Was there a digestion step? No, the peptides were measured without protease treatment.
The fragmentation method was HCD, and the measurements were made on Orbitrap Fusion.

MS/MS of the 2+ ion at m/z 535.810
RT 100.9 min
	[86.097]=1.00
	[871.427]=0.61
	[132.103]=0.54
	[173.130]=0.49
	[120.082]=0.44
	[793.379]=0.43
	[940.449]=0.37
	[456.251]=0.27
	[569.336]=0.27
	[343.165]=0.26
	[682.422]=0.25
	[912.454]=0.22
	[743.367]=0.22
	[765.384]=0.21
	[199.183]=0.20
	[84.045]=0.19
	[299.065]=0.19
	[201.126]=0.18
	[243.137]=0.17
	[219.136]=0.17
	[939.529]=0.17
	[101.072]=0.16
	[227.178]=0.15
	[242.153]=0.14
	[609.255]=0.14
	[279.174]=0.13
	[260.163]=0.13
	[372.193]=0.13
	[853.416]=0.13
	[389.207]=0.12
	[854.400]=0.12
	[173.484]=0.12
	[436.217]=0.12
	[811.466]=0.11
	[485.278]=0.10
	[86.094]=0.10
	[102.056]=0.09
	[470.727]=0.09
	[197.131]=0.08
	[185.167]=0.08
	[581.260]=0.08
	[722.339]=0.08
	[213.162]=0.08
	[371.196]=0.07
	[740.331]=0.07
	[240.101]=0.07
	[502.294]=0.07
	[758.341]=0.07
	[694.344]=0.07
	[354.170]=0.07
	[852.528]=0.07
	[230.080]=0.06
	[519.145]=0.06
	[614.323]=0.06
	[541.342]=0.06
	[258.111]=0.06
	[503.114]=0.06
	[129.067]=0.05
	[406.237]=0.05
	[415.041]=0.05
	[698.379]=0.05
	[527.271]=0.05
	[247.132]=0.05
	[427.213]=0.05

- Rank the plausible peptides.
  IINDLLEQL, very strong

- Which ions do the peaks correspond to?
  84.05	E-H2O immonium
86.10	L/I immonium
101.07	Q immonium
102.06	E immonium
132.10	y1
199.18	a2
227.18	b2
242.15	y2-H2O
243.14	y2-NH3
260.16	y2
343.17	int IND
371.20	y3-H2O
389.21	y3
456.25	b4
502.29	y4
541.34	a5
569.34	b5
682.42	b6
811.47	b7
939.53	b8

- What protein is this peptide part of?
  Laminin subunit gamma-1 (LAMC1, P11047), residues 1516 to 1524.